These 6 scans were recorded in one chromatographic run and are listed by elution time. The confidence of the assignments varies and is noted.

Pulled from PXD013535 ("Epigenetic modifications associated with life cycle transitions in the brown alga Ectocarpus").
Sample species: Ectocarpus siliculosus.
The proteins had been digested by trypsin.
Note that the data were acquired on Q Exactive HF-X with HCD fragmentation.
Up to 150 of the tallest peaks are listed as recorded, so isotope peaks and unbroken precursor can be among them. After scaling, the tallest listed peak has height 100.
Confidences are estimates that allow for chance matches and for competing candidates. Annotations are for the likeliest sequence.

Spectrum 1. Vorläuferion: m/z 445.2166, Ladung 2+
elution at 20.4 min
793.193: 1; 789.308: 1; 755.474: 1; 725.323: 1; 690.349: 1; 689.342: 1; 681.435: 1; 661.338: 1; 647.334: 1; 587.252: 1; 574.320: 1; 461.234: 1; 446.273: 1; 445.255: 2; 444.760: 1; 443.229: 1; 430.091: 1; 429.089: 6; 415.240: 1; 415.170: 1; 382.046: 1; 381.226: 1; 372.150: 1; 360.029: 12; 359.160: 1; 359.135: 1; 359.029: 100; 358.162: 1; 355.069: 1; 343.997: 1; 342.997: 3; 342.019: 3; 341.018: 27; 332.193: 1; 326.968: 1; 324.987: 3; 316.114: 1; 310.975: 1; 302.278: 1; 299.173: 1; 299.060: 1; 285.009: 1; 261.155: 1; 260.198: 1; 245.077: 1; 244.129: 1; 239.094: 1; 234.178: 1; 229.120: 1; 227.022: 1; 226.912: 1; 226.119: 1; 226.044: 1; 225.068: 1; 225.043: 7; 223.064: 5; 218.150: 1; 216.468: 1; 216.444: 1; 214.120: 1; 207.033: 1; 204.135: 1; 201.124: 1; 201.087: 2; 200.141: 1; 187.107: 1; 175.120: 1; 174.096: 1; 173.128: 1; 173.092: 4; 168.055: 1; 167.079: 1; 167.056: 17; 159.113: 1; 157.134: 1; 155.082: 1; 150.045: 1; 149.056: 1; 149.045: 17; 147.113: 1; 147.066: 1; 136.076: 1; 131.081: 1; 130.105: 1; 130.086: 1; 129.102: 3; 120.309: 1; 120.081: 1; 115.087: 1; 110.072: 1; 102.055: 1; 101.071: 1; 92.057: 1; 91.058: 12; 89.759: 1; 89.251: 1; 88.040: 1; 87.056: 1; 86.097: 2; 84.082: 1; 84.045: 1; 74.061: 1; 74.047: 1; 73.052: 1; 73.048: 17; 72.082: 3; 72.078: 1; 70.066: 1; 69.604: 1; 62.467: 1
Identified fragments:
m/z 84.045: imm E-H2O
m/z 84.082: imm K-NH3
m/z 86.097: imm L/I
m/z 87.056: imm N
m/z 88.040: imm D
m/z 102.055: imm E
m/z 129.102: y1-H2O
m/z 130.086: y1-NH3
m/z 130.105: y1-H2O M+1
m/z 147.113: y1
m/z 173.092: a2
m/z 174.096: a2 M+1
m/z 201.087: b2
m/z 244.129: y2-NH3
m/z 261.155: y2
m/z 316.114: b3
m/z 332.193: y3
m/z 443.229: y4-H2O
m/z 461.234: y4
m/z 574.320: y5
m/z 689.342: y6
m/z 690.349: y6 M+1
m/z 725.323: b7-H2O
Possible sequences: {"AEDIEANK": "strong"}
Theoretical neutral mass: 888.4189 Da | Explained intensity: 8% | Bond coverage: 6 of 7 | Taxon: Ectocarpus siliculosus

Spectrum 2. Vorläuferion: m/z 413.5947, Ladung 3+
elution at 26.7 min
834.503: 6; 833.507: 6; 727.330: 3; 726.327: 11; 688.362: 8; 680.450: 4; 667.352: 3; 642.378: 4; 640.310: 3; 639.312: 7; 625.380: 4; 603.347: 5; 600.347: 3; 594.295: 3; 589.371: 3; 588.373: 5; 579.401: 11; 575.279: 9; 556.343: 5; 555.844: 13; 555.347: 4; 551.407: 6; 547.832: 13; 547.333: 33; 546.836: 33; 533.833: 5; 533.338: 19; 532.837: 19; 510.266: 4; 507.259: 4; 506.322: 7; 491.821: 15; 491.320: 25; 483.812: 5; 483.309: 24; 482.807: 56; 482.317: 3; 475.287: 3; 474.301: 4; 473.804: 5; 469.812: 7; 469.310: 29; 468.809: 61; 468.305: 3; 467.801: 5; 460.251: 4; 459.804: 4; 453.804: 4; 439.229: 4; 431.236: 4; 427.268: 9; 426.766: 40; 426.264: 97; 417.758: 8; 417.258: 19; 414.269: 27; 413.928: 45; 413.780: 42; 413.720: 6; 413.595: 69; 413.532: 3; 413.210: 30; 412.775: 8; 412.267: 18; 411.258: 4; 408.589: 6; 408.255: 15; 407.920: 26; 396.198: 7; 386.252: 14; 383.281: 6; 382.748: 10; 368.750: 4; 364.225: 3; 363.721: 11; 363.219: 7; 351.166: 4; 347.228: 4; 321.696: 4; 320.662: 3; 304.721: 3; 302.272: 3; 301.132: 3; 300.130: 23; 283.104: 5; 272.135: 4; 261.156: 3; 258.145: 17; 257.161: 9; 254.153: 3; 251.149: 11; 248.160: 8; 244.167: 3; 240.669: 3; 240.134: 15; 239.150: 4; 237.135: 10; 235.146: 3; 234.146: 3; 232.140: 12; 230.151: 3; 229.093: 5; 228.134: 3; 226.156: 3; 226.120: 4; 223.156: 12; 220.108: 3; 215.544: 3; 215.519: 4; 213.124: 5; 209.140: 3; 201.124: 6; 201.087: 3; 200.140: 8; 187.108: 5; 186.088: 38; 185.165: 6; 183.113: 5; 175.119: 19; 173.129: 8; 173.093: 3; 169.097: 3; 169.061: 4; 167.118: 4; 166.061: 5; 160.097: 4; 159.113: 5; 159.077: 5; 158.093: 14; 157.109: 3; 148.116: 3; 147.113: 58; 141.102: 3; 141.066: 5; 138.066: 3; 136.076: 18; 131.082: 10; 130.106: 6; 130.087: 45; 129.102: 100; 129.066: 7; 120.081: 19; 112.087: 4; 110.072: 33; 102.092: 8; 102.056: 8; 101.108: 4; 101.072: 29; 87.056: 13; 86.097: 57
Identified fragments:
m/z 86.097: imm L/I
m/z 101.072: imm Q
m/z 101.108: imm K
m/z 112.087: imm R-NH3
m/z 129.102: y1-H2O
m/z 130.087: y1-NH3
m/z 130.106: y1-H2O M+1
m/z 147.113: y1
m/z 148.116: y1 M+1
m/z 157.109: b2^2
m/z 257.161: y2-H2O
m/z 258.145: y2-NH3
m/z 347.228: b6^2
m/z 382.748: b7^2
m/z 407.920: precursor-NH3^3
m/z 408.255: precursor-NH3^3 M+1
m/z 408.589: precursor-NH3^3 M+2
m/z 413.595: precursor^3
m/z 413.928: precursor^3 M+1
m/z 417.258: b8-H2O^2
m/z 417.758: b8-H2O^2 M+1
m/z 426.264: b8^2
m/z 426.766: b8^2 M+1
m/z 427.268: b8^2 M+2
m/z 473.804: b9-H2O^2
m/z 474.301: b9-H2O^2 M+1
m/z 475.287: y4
m/z 482.807: b9^2
m/z 483.309: b9^2 M+1
m/z 483.812: b9^2 M+2
m/z 506.322: b4-NH3
m/z 532.837: y10-H2O^2
m/z 533.338: y10-H2O^2 M+1
m/z 546.836: b10^2
m/z 547.333: b10^2 M+1
m/z 547.832: b10^2 M+2
m/z 603.347: y6
m/z 833.507: b8-H2O
m/z 834.503: b8-H2O M+1
Possible sequences: {"RRPLIGASLQK": "very strong"}
Theoretical neutral mass: 1237.7619 Da | Explained intensity: 50% | Bond coverage: 7 of 10 | Taxon: Ectocarpus siliculosus

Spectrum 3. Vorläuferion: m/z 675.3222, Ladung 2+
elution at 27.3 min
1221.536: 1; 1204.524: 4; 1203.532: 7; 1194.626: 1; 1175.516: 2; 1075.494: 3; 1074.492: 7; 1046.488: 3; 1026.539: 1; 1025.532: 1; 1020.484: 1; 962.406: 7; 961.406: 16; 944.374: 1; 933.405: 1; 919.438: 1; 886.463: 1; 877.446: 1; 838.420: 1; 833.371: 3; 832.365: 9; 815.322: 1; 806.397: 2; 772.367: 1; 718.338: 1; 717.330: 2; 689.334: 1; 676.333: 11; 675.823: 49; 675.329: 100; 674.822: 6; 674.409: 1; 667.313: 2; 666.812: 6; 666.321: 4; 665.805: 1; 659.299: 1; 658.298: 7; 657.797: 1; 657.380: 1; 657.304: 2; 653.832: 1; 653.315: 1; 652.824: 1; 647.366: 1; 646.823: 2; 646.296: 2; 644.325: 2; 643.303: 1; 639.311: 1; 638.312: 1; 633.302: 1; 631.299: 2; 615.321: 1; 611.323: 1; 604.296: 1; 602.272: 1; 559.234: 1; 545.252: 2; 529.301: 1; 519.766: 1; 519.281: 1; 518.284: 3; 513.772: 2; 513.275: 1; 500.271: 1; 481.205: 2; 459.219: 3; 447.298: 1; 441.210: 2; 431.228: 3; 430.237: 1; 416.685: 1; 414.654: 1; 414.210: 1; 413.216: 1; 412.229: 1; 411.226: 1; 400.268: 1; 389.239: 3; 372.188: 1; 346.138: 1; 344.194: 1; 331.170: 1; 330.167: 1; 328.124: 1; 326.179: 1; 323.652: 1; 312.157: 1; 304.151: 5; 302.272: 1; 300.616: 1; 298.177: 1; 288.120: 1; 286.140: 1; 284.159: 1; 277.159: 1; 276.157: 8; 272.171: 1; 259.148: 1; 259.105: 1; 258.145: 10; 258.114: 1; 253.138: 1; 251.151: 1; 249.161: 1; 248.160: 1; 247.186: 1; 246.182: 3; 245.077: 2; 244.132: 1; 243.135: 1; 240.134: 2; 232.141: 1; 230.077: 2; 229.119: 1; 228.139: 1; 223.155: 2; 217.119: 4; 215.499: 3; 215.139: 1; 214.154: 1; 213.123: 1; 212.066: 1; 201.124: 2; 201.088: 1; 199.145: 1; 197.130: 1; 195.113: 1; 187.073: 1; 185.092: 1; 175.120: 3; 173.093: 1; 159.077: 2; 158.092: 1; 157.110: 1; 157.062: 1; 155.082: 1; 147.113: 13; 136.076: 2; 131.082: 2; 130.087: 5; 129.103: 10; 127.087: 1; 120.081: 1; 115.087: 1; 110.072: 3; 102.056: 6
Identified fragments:
m/z 102.056: imm E
m/z 129.103: y1-H2O
m/z 130.087: y1-NH3
m/z 147.113: y1
m/z 155.082: internal TA-H2O
m/z 159.077: internal GE-CO
m/z 173.093: internal TA
m/z 187.073: internal GE
m/z 215.139: internal EI-CO
m/z 243.135: internal EI
m/z 245.077: internal DE
m/z 258.145: y2-H2O
m/z 259.148: y2-H2O M+1
m/z 276.157: y2
m/z 277.159: y2 M+1
m/z 288.120: internal TAD
m/z 323.652: b6^2
m/z 389.239: y3
m/z 414.210: b4
m/z 416.685: b8^2
m/z 481.205: b9^2
m/z 500.271: y4-H2O
m/z 518.284: y4
m/z 545.252: b5
m/z 602.272: b11^2
m/z 633.302: y5
m/z 646.296: b6
m/z 666.321: precursor-H2O^2
m/z 666.812: precursor-NH3^2
m/z 667.313: precursor-NH3^2 M+1
m/z 717.330: b7
m/z 718.338: b7 M+1
m/z 815.322: b8-NH3
m/z 832.365: b8
m/z 833.371: b8 M+1
m/z 933.405: a9
m/z 944.374: b9-NH3
m/z 961.406: b9
m/z 962.406: b9 M+1
m/z 1046.488: a10
m/z 1074.492: b10
m/z 1075.494: b10 M+1
m/z 1175.516: y11-H2O
m/z 1203.532: b11
Possible sequences: {"RAGEMTADEIEK": "very strong"}
Theoretical neutral mass: 1348.6293 Da | Explained intensity: 35% | Bond coverage: 8 of 11 | Taxon: Ectocarpus siliculosus

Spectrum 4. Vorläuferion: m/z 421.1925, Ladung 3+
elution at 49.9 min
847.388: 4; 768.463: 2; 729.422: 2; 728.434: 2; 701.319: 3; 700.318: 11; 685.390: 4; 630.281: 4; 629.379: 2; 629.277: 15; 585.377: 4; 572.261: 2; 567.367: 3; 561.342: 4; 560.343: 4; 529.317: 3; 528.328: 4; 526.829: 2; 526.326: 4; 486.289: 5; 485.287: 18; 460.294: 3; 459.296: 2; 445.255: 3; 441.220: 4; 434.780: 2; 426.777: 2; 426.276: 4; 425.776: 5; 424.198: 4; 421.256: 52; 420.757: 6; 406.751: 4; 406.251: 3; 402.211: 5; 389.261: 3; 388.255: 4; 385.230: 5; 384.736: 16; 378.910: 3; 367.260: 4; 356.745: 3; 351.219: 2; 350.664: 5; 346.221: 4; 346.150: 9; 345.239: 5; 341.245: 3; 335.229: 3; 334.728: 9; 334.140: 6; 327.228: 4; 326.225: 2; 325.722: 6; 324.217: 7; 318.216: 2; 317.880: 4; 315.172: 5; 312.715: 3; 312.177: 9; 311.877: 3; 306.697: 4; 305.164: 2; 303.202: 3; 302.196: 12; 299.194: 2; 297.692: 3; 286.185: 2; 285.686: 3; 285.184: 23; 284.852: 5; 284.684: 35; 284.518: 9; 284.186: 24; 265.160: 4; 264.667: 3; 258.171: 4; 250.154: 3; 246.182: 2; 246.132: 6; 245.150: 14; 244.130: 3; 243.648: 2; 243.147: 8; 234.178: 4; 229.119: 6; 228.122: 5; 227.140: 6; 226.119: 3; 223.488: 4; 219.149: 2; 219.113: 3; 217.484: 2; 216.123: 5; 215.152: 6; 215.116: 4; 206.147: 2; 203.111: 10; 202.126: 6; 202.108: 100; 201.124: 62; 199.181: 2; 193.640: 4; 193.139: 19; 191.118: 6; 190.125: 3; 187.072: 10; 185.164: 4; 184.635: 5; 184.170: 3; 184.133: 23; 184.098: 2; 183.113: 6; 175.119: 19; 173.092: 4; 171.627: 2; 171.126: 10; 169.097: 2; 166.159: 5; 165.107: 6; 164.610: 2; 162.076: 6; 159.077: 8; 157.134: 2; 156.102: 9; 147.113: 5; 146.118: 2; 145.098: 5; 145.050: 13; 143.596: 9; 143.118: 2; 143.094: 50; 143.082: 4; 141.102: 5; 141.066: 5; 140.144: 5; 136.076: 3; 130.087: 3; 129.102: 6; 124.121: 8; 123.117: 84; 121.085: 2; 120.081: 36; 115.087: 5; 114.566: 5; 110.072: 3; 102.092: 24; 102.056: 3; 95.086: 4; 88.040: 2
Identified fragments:
m/z 88.040: a1
m/z 102.056: imm E
m/z 110.072: imm H
m/z 120.081: imm F
m/z 121.085: imm F M+1
m/z 175.119: y1
m/z 201.124: a2
m/z 202.126: a2 M+1
m/z 229.119: b2
m/z 312.177: y2
m/z 350.664: y6^2
m/z 424.198: y7^2
m/z 441.220: y3
m/z 572.261: y4
m/z 629.277: y5
m/z 630.281: y5 M+1
m/z 700.318: y6
m/z 701.319: y6 M+1
m/z 847.388: y7
Possible sequences: {"DLGEFAGMEHR": "very strong"}
Theoretical neutral mass: 1260.5557 Da | Explained intensity: 17% | Bond coverage: 8 of 10 | Taxon: Ectocarpus siliculosus

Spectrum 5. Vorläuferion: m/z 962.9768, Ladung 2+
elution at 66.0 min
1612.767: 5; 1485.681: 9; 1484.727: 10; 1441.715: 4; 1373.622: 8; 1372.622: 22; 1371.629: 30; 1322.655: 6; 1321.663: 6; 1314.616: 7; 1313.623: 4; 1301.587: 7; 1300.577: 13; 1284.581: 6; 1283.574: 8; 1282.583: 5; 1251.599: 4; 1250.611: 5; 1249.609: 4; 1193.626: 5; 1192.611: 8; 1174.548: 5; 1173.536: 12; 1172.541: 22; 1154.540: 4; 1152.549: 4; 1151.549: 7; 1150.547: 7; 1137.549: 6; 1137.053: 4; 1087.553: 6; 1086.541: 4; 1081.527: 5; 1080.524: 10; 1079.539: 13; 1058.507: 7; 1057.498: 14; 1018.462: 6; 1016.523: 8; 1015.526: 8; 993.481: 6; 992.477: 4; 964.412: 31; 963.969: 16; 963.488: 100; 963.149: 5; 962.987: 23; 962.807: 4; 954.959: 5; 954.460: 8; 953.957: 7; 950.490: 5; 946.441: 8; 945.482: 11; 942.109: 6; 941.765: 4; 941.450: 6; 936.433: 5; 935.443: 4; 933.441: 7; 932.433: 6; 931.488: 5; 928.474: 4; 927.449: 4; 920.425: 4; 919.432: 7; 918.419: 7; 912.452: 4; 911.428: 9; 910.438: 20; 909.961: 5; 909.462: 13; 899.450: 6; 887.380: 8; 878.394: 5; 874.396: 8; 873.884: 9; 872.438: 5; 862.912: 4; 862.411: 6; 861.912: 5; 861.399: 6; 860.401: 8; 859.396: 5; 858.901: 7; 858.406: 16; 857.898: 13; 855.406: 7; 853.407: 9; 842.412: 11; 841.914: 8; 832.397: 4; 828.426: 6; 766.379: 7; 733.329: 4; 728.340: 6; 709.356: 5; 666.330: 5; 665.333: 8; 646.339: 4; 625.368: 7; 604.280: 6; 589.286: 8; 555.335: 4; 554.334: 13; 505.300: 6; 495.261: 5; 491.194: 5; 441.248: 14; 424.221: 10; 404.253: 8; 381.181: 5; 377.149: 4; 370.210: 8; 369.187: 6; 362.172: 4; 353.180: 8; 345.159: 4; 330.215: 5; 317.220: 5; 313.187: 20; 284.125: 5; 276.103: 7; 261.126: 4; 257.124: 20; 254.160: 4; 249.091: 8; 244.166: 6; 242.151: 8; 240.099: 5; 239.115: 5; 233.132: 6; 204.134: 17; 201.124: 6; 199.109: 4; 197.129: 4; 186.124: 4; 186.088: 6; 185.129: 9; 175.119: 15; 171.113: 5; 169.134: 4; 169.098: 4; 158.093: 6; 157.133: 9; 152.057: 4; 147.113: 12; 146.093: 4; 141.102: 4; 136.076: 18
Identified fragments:
m/z 147.113: y1
m/z 157.133: a2
m/z 185.129: b2
m/z 186.124: y2-H2O
m/z 204.134: y2
m/z 313.187: b3
m/z 317.220: y3
m/z 370.210: internal LQQ
m/z 404.253: y4
m/z 424.221: b4-NH3
m/z 441.248: b4
m/z 505.300: y5
m/z 554.334: b5
m/z 555.335: b5 M+1
m/z 625.368: b6
m/z 665.333: y6
m/z 666.330: y6 M+1
m/z 766.379: y7
m/z 853.407: y8
m/z 861.912: y16-H2O^2
m/z 862.411: y16-NH3^2
m/z 862.912: y16-NH3^2 M+1
m/z 910.438: y9
m/z 927.449: y17^2
m/z 1015.526: b9
m/z 1016.523: b9 M+1
m/z 1057.498: y10
m/z 1058.507: y10 M+1
m/z 1172.541: y11
m/z 1173.536: y11 M+1
m/z 1174.548: y11 M+2
m/z 1282.583: y12-H2O
m/z 1283.574: y12-NH3
m/z 1284.581: y12-NH3 M+1
m/z 1300.577: y12
m/z 1301.587: y12 M+1
m/z 1371.629: y13
m/z 1372.622: y13 M+1
m/z 1373.622: y13 M+2
m/z 1484.727: y14
m/z 1612.767: y15
Possible sequences: {"ALQQLAQDFGSTC(+57.02)TSIGK": "very strong"}
Theoretical neutral mass: 1923.9360 Da | Explained intensity: 32% | Bond coverage: 17 of 17 | Taxon: Ectocarpus siliculosus

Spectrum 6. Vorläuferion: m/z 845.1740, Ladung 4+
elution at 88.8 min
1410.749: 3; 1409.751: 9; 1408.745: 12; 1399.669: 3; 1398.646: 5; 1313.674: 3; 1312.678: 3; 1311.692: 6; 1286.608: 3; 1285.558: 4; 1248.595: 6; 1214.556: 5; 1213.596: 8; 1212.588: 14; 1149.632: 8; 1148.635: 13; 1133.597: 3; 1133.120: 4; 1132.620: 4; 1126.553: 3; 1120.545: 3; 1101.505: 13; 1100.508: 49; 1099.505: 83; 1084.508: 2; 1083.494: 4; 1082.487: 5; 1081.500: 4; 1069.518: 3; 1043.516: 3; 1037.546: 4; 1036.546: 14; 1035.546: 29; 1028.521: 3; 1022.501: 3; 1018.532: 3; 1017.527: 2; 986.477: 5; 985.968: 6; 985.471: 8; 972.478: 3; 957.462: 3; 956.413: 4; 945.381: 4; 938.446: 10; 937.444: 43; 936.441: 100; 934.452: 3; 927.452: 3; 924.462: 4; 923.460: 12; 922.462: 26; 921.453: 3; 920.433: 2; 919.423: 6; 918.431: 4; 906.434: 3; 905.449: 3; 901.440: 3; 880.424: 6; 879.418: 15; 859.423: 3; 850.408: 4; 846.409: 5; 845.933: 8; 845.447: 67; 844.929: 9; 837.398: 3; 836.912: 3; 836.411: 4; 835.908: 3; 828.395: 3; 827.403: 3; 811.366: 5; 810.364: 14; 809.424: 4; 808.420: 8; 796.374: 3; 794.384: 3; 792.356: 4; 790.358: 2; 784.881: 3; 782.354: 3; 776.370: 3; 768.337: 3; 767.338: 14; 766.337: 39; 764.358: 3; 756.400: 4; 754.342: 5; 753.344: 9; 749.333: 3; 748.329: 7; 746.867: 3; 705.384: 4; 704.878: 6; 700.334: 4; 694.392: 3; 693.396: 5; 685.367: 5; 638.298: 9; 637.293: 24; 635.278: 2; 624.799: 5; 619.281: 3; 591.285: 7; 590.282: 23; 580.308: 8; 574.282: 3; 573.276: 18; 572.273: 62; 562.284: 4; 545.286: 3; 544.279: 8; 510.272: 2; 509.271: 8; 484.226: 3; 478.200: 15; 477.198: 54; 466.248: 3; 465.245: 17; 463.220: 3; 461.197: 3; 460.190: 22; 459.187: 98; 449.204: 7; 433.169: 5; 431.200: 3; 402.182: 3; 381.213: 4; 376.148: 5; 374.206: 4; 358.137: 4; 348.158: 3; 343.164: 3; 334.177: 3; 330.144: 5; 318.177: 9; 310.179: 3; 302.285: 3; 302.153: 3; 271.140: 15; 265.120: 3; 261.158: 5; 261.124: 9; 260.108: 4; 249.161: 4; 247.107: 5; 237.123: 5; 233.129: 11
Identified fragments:
m/z 271.140: b3
m/z 310.179: y2
m/z 381.213: y3
m/z 402.182: b4
m/z 509.271: y5
m/z 510.272: y5 M+1
m/z 580.308: y6
m/z 685.367: b7
m/z 693.396: y7
m/z 694.392: y7 M+1
m/z 700.334: b13^2
m/z 704.878: y13^2
m/z 705.384: y13^2 M+1
m/z 756.400: b8
m/z 764.358: b14^2
m/z 808.420: y8
m/z 809.424: y8 M+1
m/z 922.462: y9
m/z 923.460: y9 M+1
m/z 924.462: y9 M+2
m/z 985.471: b18^2
m/z 985.968: b18^2 M+1
m/z 986.477: b18^2 M+2
m/z 1017.527: y10-H2O
m/z 1018.532: y10-NH3
m/z 1035.546: y10
m/z 1036.546: y10 M+1
m/z 1037.546: y10 M+2
m/z 1148.635: y11
m/z 1149.632: y11 M+1
m/z 1311.692: y12
m/z 1399.669: b13
m/z 1408.745: y13
m/z 1409.751: y13 M+1
m/z 1410.749: y13 M+2
Possible sequences: {"AAQMGILAMM(+15.99)VHEQLSNQPYIINDLAGAAYK": "weak", "AAQMGILAM(+15.99)MVHEQLSNQPYIINDLAGAAYK": "weak"}
The peaks do not settle the modification site.
Taxon: Ectocarpus siliculosus